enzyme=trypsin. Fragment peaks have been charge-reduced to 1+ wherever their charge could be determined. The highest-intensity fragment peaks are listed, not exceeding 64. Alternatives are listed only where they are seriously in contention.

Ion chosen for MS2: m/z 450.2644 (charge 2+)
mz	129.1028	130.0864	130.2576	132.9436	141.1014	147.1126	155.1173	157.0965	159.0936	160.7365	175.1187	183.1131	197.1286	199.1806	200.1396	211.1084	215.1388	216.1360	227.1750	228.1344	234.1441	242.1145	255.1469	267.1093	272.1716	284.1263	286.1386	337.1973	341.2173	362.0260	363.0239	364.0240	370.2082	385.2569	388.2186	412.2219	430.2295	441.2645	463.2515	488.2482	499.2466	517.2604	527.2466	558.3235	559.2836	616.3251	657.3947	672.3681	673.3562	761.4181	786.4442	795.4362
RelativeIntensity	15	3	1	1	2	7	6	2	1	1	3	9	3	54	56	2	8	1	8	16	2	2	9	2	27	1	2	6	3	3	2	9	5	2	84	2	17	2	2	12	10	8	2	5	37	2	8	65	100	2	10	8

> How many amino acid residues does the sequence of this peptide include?
The peptide is 9 residues long.

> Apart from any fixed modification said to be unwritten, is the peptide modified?
No, nothing to report.

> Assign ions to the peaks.
129.1028 is y1-H2O, 130.0864 is y1-NH3, 147.1126 is y1, 157.0965 is internal GV, 199.1806 is a2, 216.1360 is y2-H2O, 227.1750 is b2, 234.1441 is y2, 242.1145 is internal PGS, 286.1386 is internal GVE, 370.2082 is y4-H2O, 388.2186 is y4, 499.2466 is y5-H2O, 517.2604 is y5, 616.3251 is y6, 673.3562 is y7

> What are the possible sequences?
{"LIGVEPGSK": 0.99}

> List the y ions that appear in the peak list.
y1, y2, y4, y5, y6 and y7.

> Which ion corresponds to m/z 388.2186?
Assignment for m/z 388.2186: y4, i.e. the last 4 residues (PGSK), charge 1+.

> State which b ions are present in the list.
b2.